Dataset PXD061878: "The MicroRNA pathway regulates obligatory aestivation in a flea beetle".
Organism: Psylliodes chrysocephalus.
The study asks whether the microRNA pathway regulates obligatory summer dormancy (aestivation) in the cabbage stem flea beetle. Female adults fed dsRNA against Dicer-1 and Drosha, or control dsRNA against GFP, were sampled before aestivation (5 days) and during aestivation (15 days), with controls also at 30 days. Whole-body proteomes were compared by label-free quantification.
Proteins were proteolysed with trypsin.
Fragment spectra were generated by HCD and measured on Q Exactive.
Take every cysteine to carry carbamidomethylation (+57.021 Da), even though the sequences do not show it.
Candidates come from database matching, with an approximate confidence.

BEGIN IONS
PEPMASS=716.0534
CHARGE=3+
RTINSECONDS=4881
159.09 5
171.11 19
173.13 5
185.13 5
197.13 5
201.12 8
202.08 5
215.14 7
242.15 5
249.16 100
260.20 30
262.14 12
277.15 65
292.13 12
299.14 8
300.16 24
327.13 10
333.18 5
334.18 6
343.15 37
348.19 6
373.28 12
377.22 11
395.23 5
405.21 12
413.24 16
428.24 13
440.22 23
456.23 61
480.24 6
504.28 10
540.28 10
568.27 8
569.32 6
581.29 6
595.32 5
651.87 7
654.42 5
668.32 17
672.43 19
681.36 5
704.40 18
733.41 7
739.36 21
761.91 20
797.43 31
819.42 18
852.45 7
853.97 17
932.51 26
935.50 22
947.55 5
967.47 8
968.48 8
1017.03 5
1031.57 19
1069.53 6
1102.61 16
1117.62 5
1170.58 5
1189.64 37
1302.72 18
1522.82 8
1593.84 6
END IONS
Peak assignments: 262.14 is y2 +DK | 504.28 is y4 +NK | 704.40 is y6 +SI | 819.42 is y7 +D | 932.51 is y8 +L | 1031.57 is y9 +V | 1102.61 is y10 +A | 1189.64 is y11 +S | 595.32 is y11²⁺ | 1302.72 is y12 +L | 651.87 is y12²⁺ | 1522.82 is y14 +GY | 761.91 is y14²⁺ | 1593.84 is y15 +A | 797.43 is y15²⁺ | 853.97 is y16²⁺ +L | 935.50 is y17²⁺ +Y | 1017.03 is y18²⁺ +Y | 277.15 is b2 +IY | 440.22 is b3 +Y | 681.36 is b6 +LAG | 249.16 is a2 | 173.13 is internal-LS-CO | 185.13 is internal-LA | 201.12 is internal-LS | 242.15 is internal-LAG | 292.13 is internal-AGY | 299.14 is internal-YY-CO | 327.13 is internal-YY | 334.18 is internal-GYL | 348.19 is internal-YLA | 405.21 is internal-YLAG
Sequence: IYYLAGYLSAVLDSINKDK, 0.99
PTMs: none; Elemental formula: C100H156N22O30; Precursor mass error: +1.2 ppm; Backbone bonds with an ion: 15 of 18; From protein: Myrosinase 1-like (PSYICH_LOCUS346, A0A9P0CGB7); Neutral mass: 2145.138 Da
Probable second peptide in the scan: AVEILGMEMTTDLASTFADK, charge 3, m/z 715.02; its peaks: 171.11 is b2 | 300.16 is b3 | 333.18 is y3 | 413.24 is b4 | 480.24 is y4 | 581.29 is y5 | 668.32 is y6 | 739.36 is y7 | 852.45 is y8